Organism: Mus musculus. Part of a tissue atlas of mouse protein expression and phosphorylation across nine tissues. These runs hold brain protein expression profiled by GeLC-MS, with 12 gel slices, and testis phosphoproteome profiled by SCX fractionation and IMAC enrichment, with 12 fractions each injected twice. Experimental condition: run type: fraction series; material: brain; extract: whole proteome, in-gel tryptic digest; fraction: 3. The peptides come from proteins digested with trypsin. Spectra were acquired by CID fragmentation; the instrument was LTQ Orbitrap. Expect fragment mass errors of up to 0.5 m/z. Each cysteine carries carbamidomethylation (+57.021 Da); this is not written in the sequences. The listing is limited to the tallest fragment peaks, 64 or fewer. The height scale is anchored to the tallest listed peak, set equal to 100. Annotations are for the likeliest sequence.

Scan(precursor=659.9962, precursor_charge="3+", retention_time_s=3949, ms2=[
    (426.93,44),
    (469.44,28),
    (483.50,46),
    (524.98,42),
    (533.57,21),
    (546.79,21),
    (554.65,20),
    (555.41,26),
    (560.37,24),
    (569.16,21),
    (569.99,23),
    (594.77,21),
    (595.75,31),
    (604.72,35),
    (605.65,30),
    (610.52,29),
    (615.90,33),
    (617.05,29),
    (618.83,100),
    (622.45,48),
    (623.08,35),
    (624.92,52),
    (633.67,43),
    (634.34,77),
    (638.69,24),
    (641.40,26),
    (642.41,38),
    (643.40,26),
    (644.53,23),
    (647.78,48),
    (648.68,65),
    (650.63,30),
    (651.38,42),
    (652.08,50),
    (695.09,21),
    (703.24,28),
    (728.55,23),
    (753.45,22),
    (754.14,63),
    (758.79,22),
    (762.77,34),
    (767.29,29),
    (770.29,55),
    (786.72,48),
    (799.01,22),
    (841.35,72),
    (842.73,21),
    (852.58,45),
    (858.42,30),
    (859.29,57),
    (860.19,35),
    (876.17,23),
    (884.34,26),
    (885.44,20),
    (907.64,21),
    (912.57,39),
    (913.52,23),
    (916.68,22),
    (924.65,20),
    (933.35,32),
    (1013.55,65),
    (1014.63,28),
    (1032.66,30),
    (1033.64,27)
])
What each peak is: 641.40 (y5) | 770.29 (y6) | 841.35 (y7) | 912.57 (y8) | 1013.55 (y9) | 754.14 (y14++) | 933.35 (y17++) | 753.45 (b7) | 852.58 (b8) | 426.93 (b8++) | 483.50 (b9++) | 916.68 (b17++) | 907.64 (b17-H2O++) | 913.52 (y8 isotope) | 1014.63 (y9 isotope)
Proposed peptide: LPNFGSHVLTAAEM(ox)EAFK
Posterior probability: 0.99
Intensity explained: 27%
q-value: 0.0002
Organism: Mus musculus
Measured neutral mass: 1976.967 Da
Residues whose order the peaks leave open: P2-F4, G5-H7, M14-F17